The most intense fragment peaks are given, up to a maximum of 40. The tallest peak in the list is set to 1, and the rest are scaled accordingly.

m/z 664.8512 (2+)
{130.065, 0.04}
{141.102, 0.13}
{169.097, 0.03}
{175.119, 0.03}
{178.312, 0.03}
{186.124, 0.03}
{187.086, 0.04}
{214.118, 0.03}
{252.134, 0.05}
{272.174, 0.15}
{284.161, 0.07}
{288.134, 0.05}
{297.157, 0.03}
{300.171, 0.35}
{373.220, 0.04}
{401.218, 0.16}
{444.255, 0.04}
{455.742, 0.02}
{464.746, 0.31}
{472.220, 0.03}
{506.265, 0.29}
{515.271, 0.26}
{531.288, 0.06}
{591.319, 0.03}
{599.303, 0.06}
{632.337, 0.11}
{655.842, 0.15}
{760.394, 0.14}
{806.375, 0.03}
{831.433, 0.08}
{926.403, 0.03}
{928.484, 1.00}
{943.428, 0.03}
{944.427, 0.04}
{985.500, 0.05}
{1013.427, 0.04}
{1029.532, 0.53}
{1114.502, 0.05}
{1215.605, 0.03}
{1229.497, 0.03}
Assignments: y1 +R 175.12; y3 +PT 373.22; y4 +A 444.26; y5 +S 531.29; y6 +T 632.34; y7 +Q 760.39; y8 +A 831.43; y9 +P 928.48; y9++ 464.75; y10 +T 1029.53; y10++ 515.27; y11 +W 1215.61; b2 +IW 300.17; b3 +T 401.22; y9-H2O++ 455.74; y10-H2O++ 506.27; y11-H2O++ 599.30; a2 272.17; p-H2O++ 655.84; internal-PA-CO 141.10; internal-PA 169.10; internal-WT 288.13; internal-PAQ 297.16
Leading candidate: IWTPAQTSAPTR
Match confidence: high, 99%
Mods: none; Chemical formula: C59H93N17O18; Monoisotopic mass: 1327.6884 Da; Bonds covered: 10 of 11; Order not fixed by the main ion series: P10-T11

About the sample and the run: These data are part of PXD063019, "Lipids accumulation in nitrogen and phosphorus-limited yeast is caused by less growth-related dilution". The study covers Yarrowia lipolytica and Rhodotorula toruloides. The sample: strain: IFO0880; material: cells; method: label-free data-dependent acquisition, Orbitrap Fusion Lumos. The enzyme used for digestion was trypsin. These are HCD spectra.